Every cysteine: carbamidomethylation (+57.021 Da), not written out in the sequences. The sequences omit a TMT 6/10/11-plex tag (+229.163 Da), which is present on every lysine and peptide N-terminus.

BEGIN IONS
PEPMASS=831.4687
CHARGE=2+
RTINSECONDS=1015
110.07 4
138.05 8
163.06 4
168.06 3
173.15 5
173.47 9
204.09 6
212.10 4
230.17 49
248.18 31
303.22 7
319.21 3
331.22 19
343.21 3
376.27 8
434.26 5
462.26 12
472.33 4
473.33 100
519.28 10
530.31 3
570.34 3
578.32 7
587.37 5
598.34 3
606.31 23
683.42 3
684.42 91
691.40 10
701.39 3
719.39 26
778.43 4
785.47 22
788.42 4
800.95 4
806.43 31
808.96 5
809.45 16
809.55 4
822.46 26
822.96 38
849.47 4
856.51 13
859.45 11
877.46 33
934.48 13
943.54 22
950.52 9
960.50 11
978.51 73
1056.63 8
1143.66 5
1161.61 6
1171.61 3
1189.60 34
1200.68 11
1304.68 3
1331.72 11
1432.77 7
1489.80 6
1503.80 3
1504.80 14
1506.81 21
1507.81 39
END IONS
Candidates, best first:
1. TMGSLSATPNPK (99%)
Molecular formula: C66[13C]8H126N16[15N]2O22S
Calculated monoisotopic mass: 1660.9224 Da
Mass error: +0.3 ppm
Matched intensity: 77%
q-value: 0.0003
Source protein: acetylornithine transaminase (CTHT_0015760, G0S227)
Location: 194-205
Taxon: Chaetomium thermophilum
Neutral mass: 1660.923 Da
Residues whose order the peaks leave open: none
Fragment matches: {"y1 +K": 376.27, "y2 +P": 473.33, "y3 +N": 587.37, "y4 +P": 684.42, "y5 +T": 785.47, "y6 +A": 856.51, "y7 +S": 943.54, "y8 +L": 1056.63, "y9 +S": 1143.66, "y10 +G": 1200.68, "y11 +M": 1331.72, "b1 +T": 331.22, "b2 +M": 462.26, "b3 +G": 519.28, "b4 +S": 606.31, "b5 +L": 719.39, "b6 +S": 806.43, "b7 +A": 877.46, "b8 +T": 978.51, "b10 +PN": 1189.60, "y3-NH3": 570.34, "b5-H2O": 701.39, "b6-H2O": 788.42, "b7-H2O": 859.45, "b8-H2O": 960.50, "b10-H2O": 1171.61, "a1": 303.22, "a2": 434.26, "a4": 578.32, "a5": 691.40, "a6": 778.43, "a7": 849.47, "a8": 950.52, "a10": 1161.61, "prec-H2O++": 822.46, "prec-NH3++": 822.96, "int PN": 212.10, "whole tag": 230.17}

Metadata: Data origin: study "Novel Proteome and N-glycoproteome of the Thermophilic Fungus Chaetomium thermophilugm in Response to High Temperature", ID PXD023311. In terms of species, the sample is from Thermochaetoides thermophila. Conditions of this sample: strain: CGMCC 3.17990; material: mycelium; medium: CCM medium; time: 3 days growth; temperature: 30, 50 and 55 °C mixed in one TMT set; fraction: 18. Proteins were subjected to digestion with trypsin. Spectra were acquired by HCD fragmentation; the instrument was Q Exactive Plus.